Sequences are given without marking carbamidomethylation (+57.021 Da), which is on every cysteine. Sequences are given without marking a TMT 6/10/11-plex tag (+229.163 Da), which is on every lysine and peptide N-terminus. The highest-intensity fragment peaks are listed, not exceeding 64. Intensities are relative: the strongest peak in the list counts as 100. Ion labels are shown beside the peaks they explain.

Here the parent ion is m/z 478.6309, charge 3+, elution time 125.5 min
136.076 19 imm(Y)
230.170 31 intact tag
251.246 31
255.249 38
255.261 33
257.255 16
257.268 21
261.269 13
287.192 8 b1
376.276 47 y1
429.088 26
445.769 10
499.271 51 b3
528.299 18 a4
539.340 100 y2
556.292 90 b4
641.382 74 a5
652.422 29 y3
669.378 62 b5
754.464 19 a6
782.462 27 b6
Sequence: GPN(deam)GLLIYK
How sure: firm, 98%
Calculated mass: 1432.8695 Da; Share of listed intensity explained: 75%; Bonds covered: 7 of 8; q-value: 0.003; Organism: Cyprinodon variegatus; Residues the ladder does not order: P2-N3

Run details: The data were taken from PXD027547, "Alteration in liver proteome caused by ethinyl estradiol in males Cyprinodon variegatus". The sample derives from Cyprinodon variegatus. The sample: run type: fraction series; material: liver; sex: male; TMT mix: 5 ethinyl estradiol 100 ng/L pools and 5 solvent control (DMSO) pools; time: 7 days exposure. The peptides come from proteins digested with trypsin. Recorded on LTQ Orbitrap Elite.